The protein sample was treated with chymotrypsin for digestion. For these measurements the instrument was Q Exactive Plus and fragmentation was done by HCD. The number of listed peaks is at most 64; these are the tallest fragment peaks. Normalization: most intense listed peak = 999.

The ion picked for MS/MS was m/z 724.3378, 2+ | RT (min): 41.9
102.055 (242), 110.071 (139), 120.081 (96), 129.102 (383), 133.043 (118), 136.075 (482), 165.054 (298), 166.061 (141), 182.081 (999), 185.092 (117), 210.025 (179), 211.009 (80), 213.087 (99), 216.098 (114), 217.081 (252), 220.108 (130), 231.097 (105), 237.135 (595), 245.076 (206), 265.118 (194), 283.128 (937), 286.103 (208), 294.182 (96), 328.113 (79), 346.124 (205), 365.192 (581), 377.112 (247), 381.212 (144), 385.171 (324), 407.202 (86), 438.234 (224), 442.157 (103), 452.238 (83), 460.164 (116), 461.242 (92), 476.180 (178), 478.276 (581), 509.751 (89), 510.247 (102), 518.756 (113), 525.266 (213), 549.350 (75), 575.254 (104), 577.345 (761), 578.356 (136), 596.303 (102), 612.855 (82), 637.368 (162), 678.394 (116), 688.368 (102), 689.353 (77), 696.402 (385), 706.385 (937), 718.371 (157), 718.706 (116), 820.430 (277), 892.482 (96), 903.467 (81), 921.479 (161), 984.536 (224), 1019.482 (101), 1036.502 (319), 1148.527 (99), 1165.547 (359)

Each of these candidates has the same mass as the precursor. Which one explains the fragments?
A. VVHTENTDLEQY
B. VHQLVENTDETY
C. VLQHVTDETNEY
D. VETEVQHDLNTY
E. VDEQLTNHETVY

Answer: B
Matched fragment ions of the b and y series: 1 for A, 13 for B, 4 for C, 4 for D and 1 for E.

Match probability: 99%
Peaks accounted for:
| m/z | ion |
|---|---|
| 182.081 | y1 |
| 283.128 | y2 |
| 706.385 | b6 |
| 577.345 | b5 |
| 237.135 | b2 |
| 365.192 | b3 |
| 478.276 | b4 |
| 136.075 | imm. Y |
| 1165.547 | b10 |
| 1036.502 | b9 |
| 820.430 | b7 |
| 217.081 | int. TD |
| 102.055 | imm. E |
| 245.076 | int. DE |
| 346.124 | int. TDE |
| 265.118 | y2-H2O |
| 921.479 | b8 |
| 110.071 | imm. H |
| 460.164 | int. ENTD |
| 678.394 | a6 |
| 216.098 | int. NT |
| 518.756 | b9 2+ |
| 231.097 | int. ET |
| 510.247 | b9-NH3 2+ |
| 1019.482 | b9-NH3 |
| 213.087 | int. ET-H2O |
| 1148.527 | b10-NH3 |
| 461.242 | b8 2+ |
| 509.751 | b9-H2O 2+ |
| 452.238 | b8-H2O 2+ |
| 903.467 | b8-H2O |
| 328.113 | int. TDE-H2O |
| 549.350 | a5 |